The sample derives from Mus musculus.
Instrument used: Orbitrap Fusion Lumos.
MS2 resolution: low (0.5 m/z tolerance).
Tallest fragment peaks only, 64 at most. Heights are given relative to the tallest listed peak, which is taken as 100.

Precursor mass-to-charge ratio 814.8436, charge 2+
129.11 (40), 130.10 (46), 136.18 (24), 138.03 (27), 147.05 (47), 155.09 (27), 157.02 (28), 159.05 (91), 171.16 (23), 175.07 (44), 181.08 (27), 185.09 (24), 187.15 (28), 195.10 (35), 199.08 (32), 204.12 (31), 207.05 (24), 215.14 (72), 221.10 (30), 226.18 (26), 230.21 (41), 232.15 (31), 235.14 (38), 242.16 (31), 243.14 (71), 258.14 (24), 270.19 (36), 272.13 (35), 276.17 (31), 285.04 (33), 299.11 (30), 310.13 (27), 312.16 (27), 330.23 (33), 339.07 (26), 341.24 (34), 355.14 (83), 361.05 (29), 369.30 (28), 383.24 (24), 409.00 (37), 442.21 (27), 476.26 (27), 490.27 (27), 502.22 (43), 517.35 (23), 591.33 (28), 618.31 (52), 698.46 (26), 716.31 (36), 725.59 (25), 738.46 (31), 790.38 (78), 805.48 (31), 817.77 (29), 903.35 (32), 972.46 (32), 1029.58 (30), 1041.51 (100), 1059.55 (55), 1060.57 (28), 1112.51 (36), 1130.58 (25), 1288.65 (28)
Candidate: LESAASS[Phospho]LGDQEEGR, probability 75%; else LESAAS[Phospho]SLGDQEEGR, probability 20%
Same sequence; the site is what is uncertain.
Source protein: Run domain Beclin-1-interacting and cysteine-rich domain-containing protein (Rubcn, Q80U62)
Location: 364-378
Observed mass: 1627.673 Da
Marked peaks under the best match:
y1 175.07
a2 215.14
y2 232.15
b2 243.14
b3-H2O 312.16
b3 330.23
b4-H2O 383.24
y4 490.27
y5 618.31
y7 790.38
y8 903.35
y9-H3PO4 972.46
b11-H3PO4 1041.51
y10-H3PO4 1059.55
y10-H3PO4 iso1 1060.57
y11-H3PO4 1130.58
y13-H3PO4 1288.65